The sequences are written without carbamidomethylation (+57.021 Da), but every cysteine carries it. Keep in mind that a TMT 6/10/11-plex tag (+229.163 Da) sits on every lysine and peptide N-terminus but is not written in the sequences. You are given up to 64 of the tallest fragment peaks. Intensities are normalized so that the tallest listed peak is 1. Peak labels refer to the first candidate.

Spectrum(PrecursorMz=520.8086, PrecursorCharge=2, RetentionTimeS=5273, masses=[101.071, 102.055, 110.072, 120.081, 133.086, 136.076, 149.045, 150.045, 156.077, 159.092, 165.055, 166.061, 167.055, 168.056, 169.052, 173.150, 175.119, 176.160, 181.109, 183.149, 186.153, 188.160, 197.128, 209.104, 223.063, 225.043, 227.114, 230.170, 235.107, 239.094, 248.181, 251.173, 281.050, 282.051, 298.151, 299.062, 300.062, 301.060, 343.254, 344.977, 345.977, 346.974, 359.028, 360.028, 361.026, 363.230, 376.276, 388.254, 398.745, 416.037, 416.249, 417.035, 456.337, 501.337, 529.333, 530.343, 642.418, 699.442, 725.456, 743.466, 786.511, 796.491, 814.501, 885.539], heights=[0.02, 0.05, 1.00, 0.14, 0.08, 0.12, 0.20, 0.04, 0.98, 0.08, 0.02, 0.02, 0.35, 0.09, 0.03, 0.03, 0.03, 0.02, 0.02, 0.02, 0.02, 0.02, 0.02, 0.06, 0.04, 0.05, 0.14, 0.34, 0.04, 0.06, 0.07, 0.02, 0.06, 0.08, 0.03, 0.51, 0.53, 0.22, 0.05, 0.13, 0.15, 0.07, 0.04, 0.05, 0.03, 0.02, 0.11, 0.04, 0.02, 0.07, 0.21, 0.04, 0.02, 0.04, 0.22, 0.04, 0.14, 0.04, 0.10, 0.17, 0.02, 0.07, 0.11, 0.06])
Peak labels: y1 +H at 156.08, y2 +A at 227.11, y3 +A at 298.15, b1 +W at 416.25, b2 +L at 529.33, b3 +L at 642.42, b4 +T at 743.47, b5 +A at 814.50, b6 +A at 885.54, y2-H2O at 209.10, b4-H2O at 725.46, b5-H2O at 796.49, a1 at 388.25, a2 at 501.34, a5 at 786.51, Imm-H at 110.07, Imm-W at 159.09, whole tag at 230.17
Leading candidate: WLLTAAH
Posterior probability: 0.50
Close rivals: WILTAAH (confidence 0.50)
Measured neutral mass: 1039.603 Da

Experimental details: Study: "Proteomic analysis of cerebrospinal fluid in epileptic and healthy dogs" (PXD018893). The sample was obtained from Canis lupus familiaris. Sample details: material: cerebrospinal fluid. Peptides were generated by digestion with trypsin. MS instrument: Q Exactive Plus.